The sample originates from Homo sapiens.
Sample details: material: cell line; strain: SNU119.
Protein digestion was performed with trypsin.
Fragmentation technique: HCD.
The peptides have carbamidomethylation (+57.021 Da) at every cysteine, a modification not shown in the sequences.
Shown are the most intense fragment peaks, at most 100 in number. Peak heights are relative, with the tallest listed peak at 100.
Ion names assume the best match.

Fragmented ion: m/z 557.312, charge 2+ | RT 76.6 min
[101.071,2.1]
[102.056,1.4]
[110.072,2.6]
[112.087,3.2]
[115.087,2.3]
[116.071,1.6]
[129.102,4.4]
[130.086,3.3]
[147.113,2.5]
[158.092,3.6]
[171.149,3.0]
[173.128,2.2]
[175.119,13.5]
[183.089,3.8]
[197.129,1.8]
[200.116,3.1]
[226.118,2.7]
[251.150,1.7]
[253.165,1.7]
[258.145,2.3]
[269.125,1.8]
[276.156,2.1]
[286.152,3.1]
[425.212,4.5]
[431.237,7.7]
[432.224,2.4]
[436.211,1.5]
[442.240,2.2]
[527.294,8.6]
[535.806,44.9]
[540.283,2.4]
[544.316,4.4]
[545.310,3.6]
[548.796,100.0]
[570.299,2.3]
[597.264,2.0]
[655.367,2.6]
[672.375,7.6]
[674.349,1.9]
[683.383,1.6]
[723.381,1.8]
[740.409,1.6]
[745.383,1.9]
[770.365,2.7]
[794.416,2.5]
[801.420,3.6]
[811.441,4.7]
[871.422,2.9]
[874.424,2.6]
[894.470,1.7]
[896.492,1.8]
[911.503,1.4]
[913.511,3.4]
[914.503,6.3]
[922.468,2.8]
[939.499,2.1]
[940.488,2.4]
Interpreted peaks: 548.796 -> precursor-NH3 2+, 175.119 -> y1, 527.294 -> y5-NH3, 431.237 -> y4, 672.375 -> y6, 914.503 -> y8, 811.441 -> b7, 425.212 -> b3-NH3, 544.316 -> y5, 158.092 -> y1-NH3, 801.420 -> y7, 112.087 -> R-NH3 immonium, 200.116 -> b1, 286.152 -> y2-NH3, 922.468 -> b8-NH3, 794.416 -> b7-NH3, 570.299 -> b4, 442.240 -> b3, 101.071 -> Q immonium, 939.499 -> b8, 723.381 -> b6-NH3, 896.492 -> y8-H2O, 740.409 -> b6, 683.383 -> b5, 911.503 -> a8, 102.056 -> E immonium
Assignment: [+43.0058]-RLEQLGAQR
Match probability: 99%
PTMs: carbamylation on the N-terminus
Elemental formula: C45H80N18O15
Explained intensity: 62%
Bond coverage: 8 of 8
Protein match: NADPH--cytochrome P450 reductase (POR, P16435)
Residues: 191-199